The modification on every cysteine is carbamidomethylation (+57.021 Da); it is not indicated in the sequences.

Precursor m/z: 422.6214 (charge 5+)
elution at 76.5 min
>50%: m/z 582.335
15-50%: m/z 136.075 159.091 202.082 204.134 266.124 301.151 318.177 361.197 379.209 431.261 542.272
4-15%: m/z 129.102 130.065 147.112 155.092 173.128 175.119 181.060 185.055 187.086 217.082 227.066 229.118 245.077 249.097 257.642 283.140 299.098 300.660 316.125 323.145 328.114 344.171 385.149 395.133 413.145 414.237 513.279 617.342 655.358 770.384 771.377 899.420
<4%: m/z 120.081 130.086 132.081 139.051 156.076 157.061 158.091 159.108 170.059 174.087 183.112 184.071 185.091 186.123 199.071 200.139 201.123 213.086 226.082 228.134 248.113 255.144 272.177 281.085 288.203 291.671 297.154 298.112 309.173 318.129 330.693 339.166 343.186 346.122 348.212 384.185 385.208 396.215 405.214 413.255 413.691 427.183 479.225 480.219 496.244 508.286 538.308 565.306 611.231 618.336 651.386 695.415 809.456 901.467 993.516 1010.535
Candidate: HQLYIDETVNSNIPT[-18.0106]NLR (0.85)
Formula: C92H145N27O30; Monoisotopic mass: 2108.0651 Da; Error: +2.6 ppm; Source protein: Fibrinogen beta chain (FGB, P02675); Position in protein: 179-196; Species: Homo sapiens; Observed mass: 2108.071 Da; Order taken from the database: H1-Q2, T8-V9, N10-S11, P14-N16
Explained peaks: y5 = 582.335, imm. Y = 136.075, b3 = 379.209, b4 = 542.272, b2 = 266.124, b3-H2O = 361.197, internal VNS = 301.151, b6 = 770.384, internal DET-H2O = 328.114, b5 = 655.358, internal NSN = 316.125, b2-NH3 = 249.097, b7 = 899.420, internal VNS-H2O = 283.140, y1 = 175.119, internal DET = 346.122, y6 = 695.415, y5++ = 291.671, y7 = 809.456, y5-NH3 = 565.306, y9-NH3 = 993.516, y9 = 1010.535, b2-H2O = 248.113, internal NSN-H2O = 298.112, y6++ = 348.212, internal QLY = 405.214, y2 = 288.203, y1-NH3 = 158.091

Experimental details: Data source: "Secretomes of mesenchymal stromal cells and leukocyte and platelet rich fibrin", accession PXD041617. The sample was taken from Homo sapiens. Conditions of this sample: material: L-PRF conditioned medium; extract: conditioned medium, 3 kDa ultrafiltration. Proteins were digested with trypsin. Tandem mass spectra were obtained on LTQ Orbitrap Elite by means of HCD fragmentation.